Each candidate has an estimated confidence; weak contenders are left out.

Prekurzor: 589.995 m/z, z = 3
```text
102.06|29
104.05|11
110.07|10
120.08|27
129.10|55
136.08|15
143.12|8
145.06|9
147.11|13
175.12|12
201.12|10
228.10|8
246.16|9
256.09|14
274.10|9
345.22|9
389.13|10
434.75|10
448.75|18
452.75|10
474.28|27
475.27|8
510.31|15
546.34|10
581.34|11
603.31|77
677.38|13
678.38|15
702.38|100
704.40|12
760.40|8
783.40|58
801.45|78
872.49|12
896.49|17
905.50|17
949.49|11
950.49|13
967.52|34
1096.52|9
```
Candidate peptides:
1. DGTLKGPNLAVVEEVAR	99%
Mods: none; Molecular formula: C76H130N22O26; Theoretical neutral mass: 1766.9527 Da; Cleavages seen: 10 of 16; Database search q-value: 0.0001; Protein match: 1-(5-phosphoribosyl)-5-[(5-phosphoribosylamino)methylideneamino] imidazole-4-carboxamide isomerase (hisA, A0A1M6IUJ5); Protein positions: 171-187; Precursor neutral mass: 1766.963 Da
Explained peaks: y6 702.38 | y7 801.45 | y5 603.31 | b8 783.40 | b10 967.52 | imm E 102.06 | y4 474.28 | b9²⁺ 448.75 | b9 896.49 | b3-H2O 256.09 | b10-NH3 950.49 | y1 175.12 | y8 872.49 | b3 274.10 | y3 345.22 | a2 145.06 | y2 246.16 | b10-H2O²⁺ 475.27

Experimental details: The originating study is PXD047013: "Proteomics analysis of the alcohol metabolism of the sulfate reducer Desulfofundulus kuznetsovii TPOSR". The origin of the sample is Desulfofundulus sp. TPOSR. The sample: strain: TPOSR (DSM 110707); genome: GCF_011393055.1; material: cells; treatment: lactate (20 mM) as electron donor; time: mid-exponential phase. For digestion, trypsin was used. Fragmentation: HCD; instrument: Orbitrap Exploris 480.